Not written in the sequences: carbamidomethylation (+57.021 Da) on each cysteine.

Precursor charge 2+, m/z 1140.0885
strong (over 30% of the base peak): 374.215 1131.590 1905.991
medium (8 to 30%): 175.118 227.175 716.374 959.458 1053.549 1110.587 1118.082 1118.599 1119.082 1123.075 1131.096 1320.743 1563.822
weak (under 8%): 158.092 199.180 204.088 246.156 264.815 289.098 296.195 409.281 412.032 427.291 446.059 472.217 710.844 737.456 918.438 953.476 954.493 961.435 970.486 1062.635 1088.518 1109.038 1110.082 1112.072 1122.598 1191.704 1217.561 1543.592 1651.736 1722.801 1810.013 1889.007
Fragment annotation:
- y3, 374.215
- precursor-NH3++, 1131.590
- b18, 1905.991
- precursor-H2O++, 1131.096
- y9, 959.458
- b12, 1320.743
- y6, 716.374
- y1, 175.118
- b15, 1563.822
- b2, 227.175
- y2, 246.156
- b4-H2O, 409.281
- y11, 1217.561
- y17-NH3++, 918.438
- b10, 1062.635
- y10, 1088.518
- b4, 427.291
- y15-NH3, 1651.736
- a2, 199.180
- y16-NH3, 1722.801
- b11, 1191.704
- b18++, 953.476
- y4-NH3, 472.217
- y1-NH3, 158.092
Suggested sequence: ILISLATGHREEGGENLDQAR (0.90)
Calculated monoisotopic mass: 2278.1666 Da
Precursor mass error: -1.8 ppm
Matched intensity: 73%
Protein match: Annexin A6 (ANXA6, P08133)
Protein positions: 500-520
Organism: Homo sapiens
Order not shown by the fragments: I3-S4, L5-R10, G13-E15, N16-D18

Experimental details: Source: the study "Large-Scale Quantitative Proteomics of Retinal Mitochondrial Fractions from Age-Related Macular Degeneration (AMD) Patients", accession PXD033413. The biological material was derived from Homo sapiens. Conditions of this sample: material: retinal pigment epithelium, organelle-enriched fraction; clinical group: early AMD (Minnesota Grading System stage 2). Proteins were proteolysed with trypsin. Note that the instrument was Orbitrap Fusion Lumos.